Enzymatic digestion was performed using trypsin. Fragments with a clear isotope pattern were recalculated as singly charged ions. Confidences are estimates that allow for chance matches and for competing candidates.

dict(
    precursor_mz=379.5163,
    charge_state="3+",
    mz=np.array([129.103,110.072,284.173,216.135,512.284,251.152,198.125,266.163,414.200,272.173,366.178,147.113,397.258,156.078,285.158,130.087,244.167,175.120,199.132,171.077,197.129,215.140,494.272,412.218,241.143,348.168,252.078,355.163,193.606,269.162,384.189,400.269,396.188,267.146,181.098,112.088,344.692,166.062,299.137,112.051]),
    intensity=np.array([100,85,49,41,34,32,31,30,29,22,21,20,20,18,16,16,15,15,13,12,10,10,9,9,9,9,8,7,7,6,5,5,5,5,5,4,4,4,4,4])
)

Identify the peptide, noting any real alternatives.
SKS(ph)EIDLHK
Confidence: probable, 90%
Other contenders: S(ph)KSEIDLHK, unlikely, 5%
The site of the modification is ambiguous.

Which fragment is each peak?
immonium H	110.072
y1-H2O+	129.103
y1-NH3+	130.087
y1+	147.113
b2-H2O+	198.125
y3++	199.132
b2+	216.135
internal LH	251.152
y2-H2O+	266.163
y2-NH3+	267.146
y2+	284.173
b3-H3PO4+	285.158
internal DLH	366.178
y3+	397.258
y7-H3PO4++	412.218
b4-H3PO4+	414.200
y4-H2O+	494.272
y4+	512.284

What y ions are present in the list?
y1, y2, y3 and y4.

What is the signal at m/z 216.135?
It is b2+ at m/z 216.135: the first 2 residues (SK), charge 1+.

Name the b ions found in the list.
b2.